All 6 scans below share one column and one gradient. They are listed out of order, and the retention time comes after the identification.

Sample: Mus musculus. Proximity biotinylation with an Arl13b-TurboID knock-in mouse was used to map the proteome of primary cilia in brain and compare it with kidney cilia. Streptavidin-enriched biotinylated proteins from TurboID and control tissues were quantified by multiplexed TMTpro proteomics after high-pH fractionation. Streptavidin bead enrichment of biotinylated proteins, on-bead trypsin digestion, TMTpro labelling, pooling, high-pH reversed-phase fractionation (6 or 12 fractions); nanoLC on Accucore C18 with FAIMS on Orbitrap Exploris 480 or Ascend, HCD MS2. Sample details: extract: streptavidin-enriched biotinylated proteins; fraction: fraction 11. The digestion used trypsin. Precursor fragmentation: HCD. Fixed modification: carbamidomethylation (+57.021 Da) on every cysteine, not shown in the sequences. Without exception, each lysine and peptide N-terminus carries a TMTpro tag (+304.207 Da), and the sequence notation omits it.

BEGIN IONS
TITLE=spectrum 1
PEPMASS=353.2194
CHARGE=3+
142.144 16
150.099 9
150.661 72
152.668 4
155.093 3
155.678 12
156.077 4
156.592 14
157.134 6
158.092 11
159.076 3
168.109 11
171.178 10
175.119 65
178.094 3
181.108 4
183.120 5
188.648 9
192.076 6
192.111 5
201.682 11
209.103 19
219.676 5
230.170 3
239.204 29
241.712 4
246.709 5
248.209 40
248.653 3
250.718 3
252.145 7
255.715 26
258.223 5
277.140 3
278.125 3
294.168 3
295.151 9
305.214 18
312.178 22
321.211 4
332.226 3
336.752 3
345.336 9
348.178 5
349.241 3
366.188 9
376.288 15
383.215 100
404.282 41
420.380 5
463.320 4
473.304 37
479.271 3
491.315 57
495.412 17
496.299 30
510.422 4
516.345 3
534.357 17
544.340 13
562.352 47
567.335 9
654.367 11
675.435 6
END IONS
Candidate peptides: {"VSAIAHR": 0.99}
Marked peaks:
383.215	y3
175.119	y1
491.315	b2
562.352	b3
404.282	b1
473.304	b2-H2O
496.299	y4
312.178	y2
209.103	int AH
305.214	tag ion
534.357	a3
376.288	a1
156.592	y2 2+
544.340	b3-H2O
158.092	y1-NH3
654.367	y6
567.335	y5
295.151	y2-NH3
366.188	y3-NH3
675.435	b4
192.111	y3 2+
181.108	int AH-CO
463.320	a2
479.271	y4-NH3
294.168	y2-H2O
248.653	y4 2+
159.076	int SA
RT: 22.7 min

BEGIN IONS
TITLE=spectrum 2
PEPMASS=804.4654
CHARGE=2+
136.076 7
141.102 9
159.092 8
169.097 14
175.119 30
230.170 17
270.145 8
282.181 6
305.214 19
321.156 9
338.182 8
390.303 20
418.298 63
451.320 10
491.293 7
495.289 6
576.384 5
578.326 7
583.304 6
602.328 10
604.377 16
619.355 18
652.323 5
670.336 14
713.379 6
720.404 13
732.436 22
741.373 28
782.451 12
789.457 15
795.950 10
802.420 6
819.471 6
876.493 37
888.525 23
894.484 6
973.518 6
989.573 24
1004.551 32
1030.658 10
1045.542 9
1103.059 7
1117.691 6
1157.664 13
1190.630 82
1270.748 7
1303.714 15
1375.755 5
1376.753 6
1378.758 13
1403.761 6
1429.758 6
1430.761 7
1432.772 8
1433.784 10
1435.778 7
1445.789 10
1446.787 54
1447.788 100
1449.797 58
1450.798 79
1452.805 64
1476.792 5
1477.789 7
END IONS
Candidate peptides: {"LWQGVTPAIYR": 0.99}
Marked peaks:
1190.630	y10
418.298	b1
876.493	y8
1004.551	y9
175.119	y1
989.573	b6
888.525	b5
732.436	b3
390.303	a1
305.214	tag ion
619.355	y5
604.377	b2
789.457	b4
169.097	int PA
720.404	y6
1157.664	b8
602.328	y5-NH3
795.950	p-NH3 2+
321.156	y2-NH3
141.102	int PA-CO
159.092	imm W
338.182	y2
270.145	int TPA
1270.748	b9
136.076	imm Y
819.471	y7
282.181	int PAI
576.384	a2
RT: 72.6 min

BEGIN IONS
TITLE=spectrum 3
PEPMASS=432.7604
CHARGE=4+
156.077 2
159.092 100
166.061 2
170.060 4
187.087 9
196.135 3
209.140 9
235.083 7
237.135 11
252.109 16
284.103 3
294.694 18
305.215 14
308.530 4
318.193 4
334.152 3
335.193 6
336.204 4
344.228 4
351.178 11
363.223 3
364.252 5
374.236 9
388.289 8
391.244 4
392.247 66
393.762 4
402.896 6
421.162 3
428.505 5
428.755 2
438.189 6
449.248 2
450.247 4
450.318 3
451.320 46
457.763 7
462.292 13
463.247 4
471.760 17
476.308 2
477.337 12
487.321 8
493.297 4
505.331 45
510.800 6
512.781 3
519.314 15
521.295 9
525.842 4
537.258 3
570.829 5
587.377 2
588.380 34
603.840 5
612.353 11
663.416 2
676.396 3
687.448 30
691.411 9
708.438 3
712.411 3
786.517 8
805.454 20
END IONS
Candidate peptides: {"SIWNHVVHK": 0.99}
Marked peaks:
159.092	imm W
392.247	b1
451.320	y1
505.331	b2
588.380	y2
687.448	y3
805.454	b4
294.694	y2 2+
471.760	b5 2+
252.109	int NH
519.314	y6 2+
305.215	tag ion
462.292	y5 2+
477.337	a2
612.353	y7 2+
351.178	int NHV
237.135	int HV
691.411	b3
209.140	int HV-CO
521.295	b6 2+
487.321	b2-H2O
786.517	y4
438.189	int WNH
510.800	y6-NH3 2+
364.252	a1
603.840	y7-NH3 2+
570.829	b7 2+
428.505	p-NH3 4+
463.247	b5-NH3 2+
393.762	y4 2+
336.204	int HVV
450.247	int NHVV
308.530	y5 3+
344.228	y3 2+
537.258	int WNHV
512.781	b6-NH3 2+
663.416	a3
428.755	p-NH3 4+ M+1
RT: 51.1 min

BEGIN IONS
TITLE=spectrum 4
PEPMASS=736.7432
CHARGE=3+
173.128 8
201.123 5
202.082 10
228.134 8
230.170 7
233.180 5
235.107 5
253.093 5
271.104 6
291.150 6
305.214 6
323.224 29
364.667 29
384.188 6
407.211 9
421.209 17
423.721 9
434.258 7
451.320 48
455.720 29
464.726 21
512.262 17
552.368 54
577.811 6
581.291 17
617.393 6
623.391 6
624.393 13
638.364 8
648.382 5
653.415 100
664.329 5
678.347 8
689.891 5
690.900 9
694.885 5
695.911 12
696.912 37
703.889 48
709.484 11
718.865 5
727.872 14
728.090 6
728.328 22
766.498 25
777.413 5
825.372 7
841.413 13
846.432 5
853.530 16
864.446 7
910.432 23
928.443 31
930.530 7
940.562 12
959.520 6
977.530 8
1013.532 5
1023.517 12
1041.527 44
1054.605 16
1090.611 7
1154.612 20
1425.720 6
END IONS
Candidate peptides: {"EM(+15.99)M(+15.99)LSIINSSITTK": 0.99}
Marked peaks:
653.415	y3
552.368	y2
451.320	y1
1041.527	b6
928.443	b5
766.498	y4
910.432	b5-H2O
728.328	b3
1154.612	b7
581.291	b2
853.530	y5
1054.605	y7
841.413	b4
940.562	y6
1023.517	b6-H2O
202.082	int NS
977.530	b6-CH4SO
173.128	int LS-CO
228.134	int IN
864.446	b5-CH4SO
1090.611	b7-CH4SO
434.258	b1
305.214	tag ion
777.413	b4-CH4SO
201.123	int LS
1013.532	a6
664.329	b3-CH4SO
RT: 67.9 min

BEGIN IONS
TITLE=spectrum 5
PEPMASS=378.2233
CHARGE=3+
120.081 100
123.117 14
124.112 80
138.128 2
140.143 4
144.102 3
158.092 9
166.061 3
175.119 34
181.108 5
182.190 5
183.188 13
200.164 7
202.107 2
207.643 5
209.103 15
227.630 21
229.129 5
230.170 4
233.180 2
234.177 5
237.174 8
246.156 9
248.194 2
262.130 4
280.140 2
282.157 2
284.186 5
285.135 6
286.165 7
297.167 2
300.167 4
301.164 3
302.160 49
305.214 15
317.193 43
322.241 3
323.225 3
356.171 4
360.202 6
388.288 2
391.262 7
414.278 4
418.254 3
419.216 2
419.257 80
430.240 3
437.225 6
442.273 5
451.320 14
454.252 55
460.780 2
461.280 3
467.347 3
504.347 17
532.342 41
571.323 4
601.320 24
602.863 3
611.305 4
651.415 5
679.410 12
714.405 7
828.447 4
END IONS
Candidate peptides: {"NIFHAAR": 0.99}
Marked peaks:
120.081	imm F
419.257	b1
454.252	y4
317.193	y3
532.342	b2
175.119	y1
601.320	y5
227.630	y4 2+
504.347	a2
209.103	int HA
305.214	tag ion
679.410	b3
158.092	y1-NH3
246.156	y2
714.405	y6
391.262	a1
285.135	int FH
437.225	y4-NH3
181.108	int HA-CO
229.129	y2-NH3
651.415	a3
300.167	y3-NH3
356.171	int FHA
301.164	y5 2+
280.140	int HAA
RT: 30.7 min

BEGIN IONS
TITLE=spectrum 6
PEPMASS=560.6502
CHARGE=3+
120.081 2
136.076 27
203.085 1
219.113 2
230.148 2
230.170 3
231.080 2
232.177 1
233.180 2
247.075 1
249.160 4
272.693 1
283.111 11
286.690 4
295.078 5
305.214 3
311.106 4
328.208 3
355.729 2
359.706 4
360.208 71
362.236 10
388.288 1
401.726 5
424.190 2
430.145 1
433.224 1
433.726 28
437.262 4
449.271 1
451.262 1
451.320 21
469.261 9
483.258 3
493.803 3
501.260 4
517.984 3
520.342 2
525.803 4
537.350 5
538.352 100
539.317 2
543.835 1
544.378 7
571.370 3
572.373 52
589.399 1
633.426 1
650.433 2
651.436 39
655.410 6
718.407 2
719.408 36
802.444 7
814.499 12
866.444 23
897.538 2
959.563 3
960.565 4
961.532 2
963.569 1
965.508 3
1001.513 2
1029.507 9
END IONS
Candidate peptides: {"GPLM(+15.99)M(+15.99)YISK": 0.99}
Marked peaks:
538.352	y2
572.373	b3
651.436	y3
719.408	b4
136.076	imm Y
866.444	b5
451.320	y1
814.499	y4
283.111	int M(+15.99)Y-CO
362.236	b1
1029.507	b6
544.378	a3
802.444	b5-CH4SO
655.410	b4-CH4SO
295.078	int M(+15.99)M(+15.99)
311.106	int M(+15.99)Y
965.508	b6-CH4SO
305.214	tag ion
424.190	int M(+15.99)YI
539.317	p-CH4SO 3+
961.532	y5
897.538	y5-CH4SO
1001.513	a6
520.342	y2-H2O
633.426	y3-H2O
RT: 59.9 min